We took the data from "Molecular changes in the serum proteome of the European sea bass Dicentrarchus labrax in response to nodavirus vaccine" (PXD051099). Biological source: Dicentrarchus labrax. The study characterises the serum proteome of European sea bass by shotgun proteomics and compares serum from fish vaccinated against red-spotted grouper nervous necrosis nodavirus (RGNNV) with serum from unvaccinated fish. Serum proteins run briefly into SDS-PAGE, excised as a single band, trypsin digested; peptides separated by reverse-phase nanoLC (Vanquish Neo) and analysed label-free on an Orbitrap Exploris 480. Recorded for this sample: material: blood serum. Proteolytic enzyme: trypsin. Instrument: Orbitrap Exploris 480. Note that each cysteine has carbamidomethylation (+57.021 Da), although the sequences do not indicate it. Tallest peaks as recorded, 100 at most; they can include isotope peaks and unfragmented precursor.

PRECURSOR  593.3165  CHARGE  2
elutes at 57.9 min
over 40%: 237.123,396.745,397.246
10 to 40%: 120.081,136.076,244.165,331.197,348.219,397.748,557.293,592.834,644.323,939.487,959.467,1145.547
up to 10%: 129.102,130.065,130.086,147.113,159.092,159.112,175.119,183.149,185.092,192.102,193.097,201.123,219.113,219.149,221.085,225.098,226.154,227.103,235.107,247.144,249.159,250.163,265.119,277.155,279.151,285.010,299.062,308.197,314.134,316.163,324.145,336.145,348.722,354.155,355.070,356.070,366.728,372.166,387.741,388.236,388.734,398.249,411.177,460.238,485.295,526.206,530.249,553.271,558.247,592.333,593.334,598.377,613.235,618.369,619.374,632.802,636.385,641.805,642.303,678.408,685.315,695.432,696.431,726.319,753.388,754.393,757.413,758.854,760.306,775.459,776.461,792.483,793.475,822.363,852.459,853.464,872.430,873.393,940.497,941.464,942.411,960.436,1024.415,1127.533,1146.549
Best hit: VFSVSITNYR (probable, 90%)
Precursor mass error: -0.4 ppm
Intensity explained: 12%
Protein match: F5/8 type C domain-containing protein (LOC127367577, A0A8C4DJV4)
Species: Dicentrarchus labrax
Order taken from the database: V1-F2, S5-I6, T7-Y9
Assignments: y1 at 175.119 | y4 at 553.271 | y6 at 753.388 | y7 at 852.459 | y8 at 939.487 | b2 at 247.144 | b3-H2O at 316.163 | a2 at 219.149 | immonium F at 120.081 | immonium Y at 136.076 | y6 13C at 754.393 | y7 13C at 853.464 | y8 13C at 940.497
Another precursor seems to contribute: TYFSHWSDLSPESPK [z=3] - y1 at 147.113 | y2 at 244.165 | b2 at 265.119 | y3 at 331.197 | y4 at 460.238 | y5 at 557.293 | y6 at 644.323 | y7 at 757.413 | y8 at 872.430 | y9 at 959.467 | b8 at 1024.415 | y10 at 1145.547